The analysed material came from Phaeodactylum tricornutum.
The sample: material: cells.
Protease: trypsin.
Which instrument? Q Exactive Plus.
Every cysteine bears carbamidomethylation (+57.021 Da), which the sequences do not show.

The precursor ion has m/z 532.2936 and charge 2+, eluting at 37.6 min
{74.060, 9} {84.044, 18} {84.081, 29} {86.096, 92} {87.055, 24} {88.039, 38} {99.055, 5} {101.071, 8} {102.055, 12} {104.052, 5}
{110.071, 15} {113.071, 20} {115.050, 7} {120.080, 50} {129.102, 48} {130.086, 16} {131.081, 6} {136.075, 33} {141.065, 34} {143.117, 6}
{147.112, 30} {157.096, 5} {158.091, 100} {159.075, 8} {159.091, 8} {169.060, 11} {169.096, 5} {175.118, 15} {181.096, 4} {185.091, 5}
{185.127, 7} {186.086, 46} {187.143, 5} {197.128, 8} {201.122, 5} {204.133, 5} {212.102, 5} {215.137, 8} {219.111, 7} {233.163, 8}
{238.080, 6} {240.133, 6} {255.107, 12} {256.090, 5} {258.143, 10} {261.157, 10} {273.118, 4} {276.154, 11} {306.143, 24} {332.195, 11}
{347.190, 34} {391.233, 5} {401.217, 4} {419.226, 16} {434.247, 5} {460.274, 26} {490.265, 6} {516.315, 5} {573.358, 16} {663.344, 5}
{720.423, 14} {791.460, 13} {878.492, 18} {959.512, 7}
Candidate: NASAFIIAEK, 0.99
Modified residues: none
Cleavages seen: 8 of 9
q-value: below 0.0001
Source protein: MI domain-containing protein (PHATRDRAFT_47943, B7G5G1)
Protein positions: 455-464
Taxon: Phaeodactylum tricornutum
Neutral mass: 1062.573 Da
Peak assignments:
{74.060, 9}[?] {84.044, 18}[imm(E-H2O)] {84.081, 29}[imm(K-NH3)] {86.096, 92}[imm(L/I)] {87.055, 24}[a1+] {88.039, 38}[?] {99.055, 5}[?] {101.071, 8}[?] {102.055, 12}[imm(E)] {104.052, 5}[?]
{110.071, 15}[?] {113.071, 20}[?] {115.050, 7}[?] {120.080, 50}[imm(F)] {129.102, 48}[y1-H2O+] {130.086, 16}[y1-NH3+] {131.081, 6}[internal-AS-CO] {136.075, 33}[?] {141.065, 34}[internal-AS-H2O] {143.117, 6}[?]
{147.112, 30}[y1+] {157.096, 5}[?] {158.091, 100}[a2+] {159.075, 8}[internal-AS] {159.091, 8}[?] {169.060, 11}[b2-NH3+] {169.096, 5}[?] {175.118, 15}[?] {181.096, 4}[?] {185.091, 5}[?]
{185.127, 7}[internal-IA] {186.086, 46}[b2+] {187.143, 5}[?] {197.128, 8}[?] {201.122, 5}[?] {204.133, 5}[?] {212.102, 5}[?] {215.137, 8}[?] {219.111, 7}[internal-AF] {233.163, 8}[internal-FI-CO]
{238.080, 6}[?] {240.133, 6}[?] {255.107, 12}[b3-H2O+] {256.090, 5}[b3-NH3+] {258.143, 10}[y2-H2O+] {261.157, 10}[internal-FI] {273.118, 4}[b3+] {276.154, 11}[y2+] {306.143, 24}[internal-SAF] {332.195, 11}[internal-AFI]
{347.190, 34}[y3+] {391.233, 5}[?] {401.217, 4}[?] {419.226, 16}[internal-SAFI] {434.247, 5}[?] {460.274, 26}[y4+] {490.265, 6}[?] {516.315, 5}[?] {573.358, 16}[y5+] {663.344, 5}[?]
{720.423, 14}[y6+] {791.460, 13}[y7+] {878.492, 18}[y8+] {959.512, 7}[?]